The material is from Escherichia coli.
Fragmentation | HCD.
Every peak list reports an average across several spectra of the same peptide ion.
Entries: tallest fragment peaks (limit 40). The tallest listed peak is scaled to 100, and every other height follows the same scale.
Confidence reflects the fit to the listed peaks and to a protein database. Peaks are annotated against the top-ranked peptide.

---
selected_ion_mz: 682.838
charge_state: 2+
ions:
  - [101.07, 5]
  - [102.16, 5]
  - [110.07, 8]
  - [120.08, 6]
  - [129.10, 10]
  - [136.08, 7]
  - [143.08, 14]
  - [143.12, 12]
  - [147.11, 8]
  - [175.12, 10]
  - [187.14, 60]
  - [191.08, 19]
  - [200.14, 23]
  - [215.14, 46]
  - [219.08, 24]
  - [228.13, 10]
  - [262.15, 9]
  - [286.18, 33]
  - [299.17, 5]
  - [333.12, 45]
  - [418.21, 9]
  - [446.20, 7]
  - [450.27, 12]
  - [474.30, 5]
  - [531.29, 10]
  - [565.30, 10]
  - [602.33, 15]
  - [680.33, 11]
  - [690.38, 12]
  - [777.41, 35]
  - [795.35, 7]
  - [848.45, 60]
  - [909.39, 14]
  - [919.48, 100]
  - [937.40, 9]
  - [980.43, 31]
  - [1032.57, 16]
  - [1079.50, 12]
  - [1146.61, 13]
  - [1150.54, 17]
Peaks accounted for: y1 = 147.11 | y4 = 450.27 | y5 = 565.30 | y6 = 680.33 | y7 = 795.35 | y8 = 909.39 | y9 = 980.43 | y10 = 1079.50 | y11 = 1150.54 | b2 = 215.14 | b3 = 286.18 | y1-H2O = 129.10 | a2 = 187.14 | imm F = 120.08
Interpretation: TLAVANDN[Deamidated]DFGVK (prob. 0.98)
Mods: deamidation on N8; Elemental formula: C59H93N15O22; Share of listed intensity explained: 36%; Residues the ladder does not order: T1-L2, F10-V12